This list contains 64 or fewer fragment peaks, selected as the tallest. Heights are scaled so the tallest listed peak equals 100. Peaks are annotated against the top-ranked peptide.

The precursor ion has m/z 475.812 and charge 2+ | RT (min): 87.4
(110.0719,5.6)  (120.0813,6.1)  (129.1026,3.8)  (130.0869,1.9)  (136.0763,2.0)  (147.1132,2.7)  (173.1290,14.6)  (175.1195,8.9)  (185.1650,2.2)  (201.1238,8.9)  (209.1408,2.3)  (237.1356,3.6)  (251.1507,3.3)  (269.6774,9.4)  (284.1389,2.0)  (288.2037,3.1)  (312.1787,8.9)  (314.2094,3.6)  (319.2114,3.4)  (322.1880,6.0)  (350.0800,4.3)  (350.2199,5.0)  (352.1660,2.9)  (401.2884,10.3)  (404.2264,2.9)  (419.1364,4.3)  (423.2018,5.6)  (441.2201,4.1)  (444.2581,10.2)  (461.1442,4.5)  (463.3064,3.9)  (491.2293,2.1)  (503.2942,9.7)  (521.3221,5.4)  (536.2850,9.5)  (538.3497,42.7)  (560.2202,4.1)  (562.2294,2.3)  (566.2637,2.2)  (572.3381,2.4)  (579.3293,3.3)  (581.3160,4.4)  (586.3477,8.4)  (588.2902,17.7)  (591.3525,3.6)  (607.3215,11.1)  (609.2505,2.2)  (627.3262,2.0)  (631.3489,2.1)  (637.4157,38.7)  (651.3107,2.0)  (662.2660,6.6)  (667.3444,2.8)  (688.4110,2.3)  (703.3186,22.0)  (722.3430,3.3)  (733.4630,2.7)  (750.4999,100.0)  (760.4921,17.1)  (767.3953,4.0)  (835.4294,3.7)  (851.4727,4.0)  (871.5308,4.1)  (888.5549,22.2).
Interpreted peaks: 175.12: y1 | 288.20: y2 | 401.29: y3 | 538.35: y4 | 269.68: y4(2+) | 637.42: y5 | 319.21: y5(2+) | 750.50: y6 | 201.12: b2 | 314.21: b3 | 521.32: y4-17 | 173.13: a2 | 209.14: VH-28 internal | 237.14: VH internal | 251.15: HL internal | 350.22: LVH internal | 463.31: LVHL internal | 110.07: immonium H
Suggested sequence: TVLVHLLR, very high
PTMs: none
Formula: C44H79N13O10
Calculated monoisotopic mass: 949.6073 Da
Intensity explained: 51%
Backbone bonds with an ion: 6 of 7
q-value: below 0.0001
Protein match: Nuclear factor NF4 (BN1205_043690, B9Q033)
Taxon: Toxoplasma gondii
Neutral mass: 949.609 Da

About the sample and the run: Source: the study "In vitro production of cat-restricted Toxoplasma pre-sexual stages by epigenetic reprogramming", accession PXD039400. Organisms in this study: Homo sapiens and Toxoplasma gondii RH. Experimental condition: strain: RH AP2XII-1 mAID / AP2XI-2 mAID; material: infected human foreskin fibroblast cells; genotype: AP2XII-1 and AP2XI-2 conditional double knockdown (auxin-inducible degron); treatment: indole-3-acetic acid (AP2 depletion); time: 48 h; medium: DMEM with 10% fetal bovine serum. The protein sample was treated with trypsin for digestion. Run on Q Exactive HF.